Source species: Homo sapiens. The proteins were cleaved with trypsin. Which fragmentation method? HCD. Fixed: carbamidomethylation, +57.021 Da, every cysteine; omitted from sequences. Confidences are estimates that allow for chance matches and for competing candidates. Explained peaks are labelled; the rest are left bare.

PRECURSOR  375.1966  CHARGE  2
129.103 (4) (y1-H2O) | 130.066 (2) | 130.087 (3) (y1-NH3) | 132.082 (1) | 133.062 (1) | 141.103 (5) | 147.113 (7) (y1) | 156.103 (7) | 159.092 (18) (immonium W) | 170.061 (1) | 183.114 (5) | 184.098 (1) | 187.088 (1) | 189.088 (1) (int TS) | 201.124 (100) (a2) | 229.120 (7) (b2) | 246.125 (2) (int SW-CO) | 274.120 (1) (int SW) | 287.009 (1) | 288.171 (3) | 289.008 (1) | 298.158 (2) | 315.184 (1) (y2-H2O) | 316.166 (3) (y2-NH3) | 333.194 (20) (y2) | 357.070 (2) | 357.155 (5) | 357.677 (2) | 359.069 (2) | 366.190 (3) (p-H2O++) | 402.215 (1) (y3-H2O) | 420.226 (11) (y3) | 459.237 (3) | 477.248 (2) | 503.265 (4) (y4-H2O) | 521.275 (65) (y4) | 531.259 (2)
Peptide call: N(+0.98)ITSWK
Assignment confidence: high, 98%
Molecular formula: C34H52N8O11
Theoretical neutral mass: 748.3756 Da
Precursor mass error: +4.1 ppm
Protein match: Heparan sulfate 2-O-sulfotransferase 1 (HS2ST1, Q7LGA3)
Residues: 127-132
Organism: Homo sapiens
Measured neutral mass: 748.379 Da